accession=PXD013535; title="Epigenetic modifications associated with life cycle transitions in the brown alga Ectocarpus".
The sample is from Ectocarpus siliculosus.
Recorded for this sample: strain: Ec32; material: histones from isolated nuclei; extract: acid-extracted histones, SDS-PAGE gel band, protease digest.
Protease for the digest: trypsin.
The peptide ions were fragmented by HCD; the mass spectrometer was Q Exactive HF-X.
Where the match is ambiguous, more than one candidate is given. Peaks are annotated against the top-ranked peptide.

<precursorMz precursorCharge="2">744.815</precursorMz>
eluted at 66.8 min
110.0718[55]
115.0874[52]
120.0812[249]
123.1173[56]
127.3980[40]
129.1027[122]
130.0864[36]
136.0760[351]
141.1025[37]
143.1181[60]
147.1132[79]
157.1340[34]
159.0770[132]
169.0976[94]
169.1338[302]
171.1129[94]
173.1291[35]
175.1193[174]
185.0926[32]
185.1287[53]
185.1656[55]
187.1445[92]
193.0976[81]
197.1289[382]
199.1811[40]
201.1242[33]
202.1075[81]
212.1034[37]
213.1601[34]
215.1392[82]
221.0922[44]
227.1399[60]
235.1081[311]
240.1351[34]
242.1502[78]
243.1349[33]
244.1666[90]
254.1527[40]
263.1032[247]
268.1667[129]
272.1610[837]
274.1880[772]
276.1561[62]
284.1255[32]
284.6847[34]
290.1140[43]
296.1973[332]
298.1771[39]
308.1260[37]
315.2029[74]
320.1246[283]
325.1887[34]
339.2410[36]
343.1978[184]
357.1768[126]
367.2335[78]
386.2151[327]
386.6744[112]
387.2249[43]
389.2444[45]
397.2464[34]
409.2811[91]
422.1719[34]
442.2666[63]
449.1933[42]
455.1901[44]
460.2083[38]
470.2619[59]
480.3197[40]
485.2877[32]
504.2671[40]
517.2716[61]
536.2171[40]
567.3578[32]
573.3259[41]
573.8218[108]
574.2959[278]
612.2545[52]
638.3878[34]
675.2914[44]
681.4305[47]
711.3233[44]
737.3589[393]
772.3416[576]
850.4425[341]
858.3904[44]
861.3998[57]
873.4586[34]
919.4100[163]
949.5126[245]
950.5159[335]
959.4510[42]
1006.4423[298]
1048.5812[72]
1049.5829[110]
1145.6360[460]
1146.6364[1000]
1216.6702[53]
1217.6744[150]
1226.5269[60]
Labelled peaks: 175.12 [y1] | 386.22 [y4] | 675.29 [y6] | 772.34 [y7] | 386.67 [y7²⁺] | 919.41 [y8] | 460.21 [y8²⁺] | 1006.44 [y9] | 1226.53 [y11] | 263.10 [b2] | 320.12 [b3] | 235.11 [a2] | 212.10 [int GPG] | 290.11 [int GYS-H2O] | 308.13 [int GYS] | 455.19 [int FGYS] | 120.08 [Imm-F] | 136.08 [Imm-Y]
ID: DFGYSFPC(pam)DGPGR [75%]; other [25%]